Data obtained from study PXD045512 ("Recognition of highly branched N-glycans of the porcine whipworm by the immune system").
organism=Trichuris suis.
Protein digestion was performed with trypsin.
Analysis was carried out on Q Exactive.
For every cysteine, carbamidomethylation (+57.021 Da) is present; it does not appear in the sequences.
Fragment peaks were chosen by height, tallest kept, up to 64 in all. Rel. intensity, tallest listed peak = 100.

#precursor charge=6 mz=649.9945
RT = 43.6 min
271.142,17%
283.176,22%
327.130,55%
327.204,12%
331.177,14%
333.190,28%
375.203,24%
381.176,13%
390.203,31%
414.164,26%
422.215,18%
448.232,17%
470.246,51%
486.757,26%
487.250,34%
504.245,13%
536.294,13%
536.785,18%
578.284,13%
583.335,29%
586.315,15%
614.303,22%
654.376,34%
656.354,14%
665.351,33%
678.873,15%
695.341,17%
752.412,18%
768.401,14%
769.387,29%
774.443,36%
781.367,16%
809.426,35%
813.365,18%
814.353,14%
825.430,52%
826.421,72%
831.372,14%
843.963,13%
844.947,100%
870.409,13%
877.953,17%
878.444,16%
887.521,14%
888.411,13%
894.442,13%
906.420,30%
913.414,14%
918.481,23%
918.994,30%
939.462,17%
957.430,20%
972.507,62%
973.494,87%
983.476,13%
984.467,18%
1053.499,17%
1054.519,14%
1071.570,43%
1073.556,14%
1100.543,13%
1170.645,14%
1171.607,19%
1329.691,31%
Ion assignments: y9 972.507, int PND 327.130, y8 825.430, y4 470.246, y10 1071.570, y6 654.376, y5 583.335, y3 333.190, y9++ 486.757, int SPND 414.164, int PTQMGV 614.303, b8-H2O 813.365, b10-NH3 984.467, int AQA 271.142, y13-NH3++ 656.354, y7 768.401, b8 831.372, b8-NH3 814.353, y11 1170.645, b9-NH3 913.414, y10++ 536.294, b10-H2O 983.476, b11 1100.543, int GVAV 327.204
Sequence: NTTPTQMGVAVAQAALQESGVSPNDVGTVVFGNAIHSAR - probable, 90%
Modifications: none; Precursor error: -2.5 ppm; Intensity explained: 38%; Bonds covered: 11 of 38; Source protein: Acetyl-CoA C-acetyltransferase (M513_10372, A0A085NEL3); Location: 26-64; Protein's organism: Trichuris suis; Observed mass: 3893.923 Da